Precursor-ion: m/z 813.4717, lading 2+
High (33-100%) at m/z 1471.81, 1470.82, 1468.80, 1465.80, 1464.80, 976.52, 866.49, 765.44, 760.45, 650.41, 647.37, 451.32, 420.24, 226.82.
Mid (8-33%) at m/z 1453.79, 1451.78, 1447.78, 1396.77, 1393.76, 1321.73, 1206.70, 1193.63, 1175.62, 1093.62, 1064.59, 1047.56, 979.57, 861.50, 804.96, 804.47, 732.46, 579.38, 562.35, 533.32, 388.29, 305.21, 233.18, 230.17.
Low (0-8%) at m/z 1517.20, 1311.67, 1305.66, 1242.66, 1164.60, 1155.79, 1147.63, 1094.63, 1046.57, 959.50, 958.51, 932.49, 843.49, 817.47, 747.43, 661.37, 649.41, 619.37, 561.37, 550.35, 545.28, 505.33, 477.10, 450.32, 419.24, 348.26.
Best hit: [+304.2071]-DLNLTDAQK[+304.2071]
Probability: 0.99
Mods: a TMTpro tag on the N-terminus and a TMTpro tag on K9
Molecular formula: C58[13C]14H122N14[15N]4O23
Calculated mass: 1624.9281 Da
Precursor error: +0.4 ppm
Bond coverage: 8 of 8
Observed mass: 1624.929 Da
Order not fixed by the main ion series: none
Ion assignments:
m/z 305.21: cleaved tag
m/z 420.24: b1
m/z 451.32: y1
m/z 505.33: a2
m/z 533.32: b2
m/z 561.37: y2-H2O
m/z 562.35: y2-NH3
m/z 579.38: y2
m/z 619.37: a3
m/z 647.37: b3
m/z 650.41: y3
m/z 732.46: a4
m/z 747.43: y4-H2O
m/z 760.45: b4
m/z 765.44: y4
m/z 804.47: precursor-H2O++
m/z 804.96: precursor-NH3++
m/z 843.49: b5-H2O
m/z 861.50: b5
m/z 866.49: y5
m/z 958.51: b6-H2O
m/z 959.50: b6-NH3
m/z 976.52: b6
m/z 979.57: y6
m/z 1047.56: b7
m/z 1093.62: y7
m/z 1147.63: a8
m/z 1175.62: b8
m/z 1206.70: y8

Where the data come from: Digest: trypsin. The measurements were made on Orbitrap Fusion Lumos.